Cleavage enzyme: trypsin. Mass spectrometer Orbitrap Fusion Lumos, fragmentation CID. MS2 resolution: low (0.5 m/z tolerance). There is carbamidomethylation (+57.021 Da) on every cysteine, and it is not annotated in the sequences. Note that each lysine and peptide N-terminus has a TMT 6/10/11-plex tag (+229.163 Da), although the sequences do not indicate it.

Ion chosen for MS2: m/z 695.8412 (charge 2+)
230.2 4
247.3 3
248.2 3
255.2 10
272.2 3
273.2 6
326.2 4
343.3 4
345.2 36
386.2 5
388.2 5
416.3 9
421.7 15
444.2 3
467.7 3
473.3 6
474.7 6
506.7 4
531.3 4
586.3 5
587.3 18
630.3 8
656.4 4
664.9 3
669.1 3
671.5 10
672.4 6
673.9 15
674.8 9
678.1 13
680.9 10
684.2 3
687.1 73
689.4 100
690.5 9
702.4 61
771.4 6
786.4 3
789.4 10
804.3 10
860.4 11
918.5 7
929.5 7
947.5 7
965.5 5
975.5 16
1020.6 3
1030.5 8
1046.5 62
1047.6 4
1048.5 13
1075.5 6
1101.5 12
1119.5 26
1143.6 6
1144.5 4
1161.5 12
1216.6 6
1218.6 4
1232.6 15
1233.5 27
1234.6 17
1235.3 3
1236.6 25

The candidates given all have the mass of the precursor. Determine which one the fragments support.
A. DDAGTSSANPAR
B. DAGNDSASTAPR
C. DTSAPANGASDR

B, i.e. DAGNDSASTAPR. How many b and y ions match? 9 for A, 20 for B and 6 for C.

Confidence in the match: confident, 99%
Explained peaks: 255.2 (y2-NH3) | 272.2 (y2) | 326.2 (y3-NH3) | 343.3 (y3) | 345.2 (b1) | 388.2 (a2) | 416.3 (b2) | 444.2 (y4) | 473.3 (b3) | 531.3 (y5) | 587.3 (b4) | 684.2 (b5-H2O) | 687.1 (p-H2O++) | 689.4 (y7) | 690.5 (y7 isotope) | 702.4 (b5) | 771.4 (b6-H2O) | 786.4 (y8-H2O) | 789.4 (b6) | 804.3 (y8) | 860.4 (b7) | 918.5 (y9) | 929.5 (b8-H2O) | 947.5 (b8) | 975.5 (y10) | 1020.6 (a9) | 1030.5 (b9-H2O) | 1046.5 (y11) | 1047.6 (y11 isotope) | 1048.5 (b9) | 1101.5 (b10-H2O) | 1119.5 (b10) | 1216.6 (b11)